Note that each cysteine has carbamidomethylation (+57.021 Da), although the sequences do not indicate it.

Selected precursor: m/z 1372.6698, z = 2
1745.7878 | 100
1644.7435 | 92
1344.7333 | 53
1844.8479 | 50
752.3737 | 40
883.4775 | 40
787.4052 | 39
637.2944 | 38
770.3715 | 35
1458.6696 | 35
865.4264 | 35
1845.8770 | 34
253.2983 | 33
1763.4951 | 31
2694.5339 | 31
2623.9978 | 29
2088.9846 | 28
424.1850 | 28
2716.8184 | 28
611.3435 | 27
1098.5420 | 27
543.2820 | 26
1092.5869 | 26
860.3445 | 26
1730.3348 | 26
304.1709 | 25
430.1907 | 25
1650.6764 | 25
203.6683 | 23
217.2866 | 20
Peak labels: 430.1907: b4, 543.2820: b5, 752.3737: y6, 770.3715: b7-NH3, 787.4052: b7, 1098.5420: y9, 1458.6696: y13, 1644.7435: y15, 1745.7878: y16, 1844.8479: y17, 1845.8770: b18, 2088.9846: y19
Proposed peptide: LSDNLLMLVTGESGDTAQFAEYIEK - probable
Mods: none
Chemical formula: C120H190N28O43S
Calculated mass: 2743.3262 Da
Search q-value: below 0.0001
From protein: Proteasome subunit beta (NEMVEDRAFT_v1g193516, A7STW4)
Location: 38-62
Precursor neutral mass: 2743.325 Da
Order taken from the database: L1-N4, G11-E12, S13-T16, A17-Q18, A20-K25

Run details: The sample was prepared from Nematostella vectensis. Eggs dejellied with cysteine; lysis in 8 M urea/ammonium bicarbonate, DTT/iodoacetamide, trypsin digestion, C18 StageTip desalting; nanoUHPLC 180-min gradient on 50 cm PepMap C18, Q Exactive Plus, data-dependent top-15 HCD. The proteins were cleaved with trypsin. Fragmentation = HCD.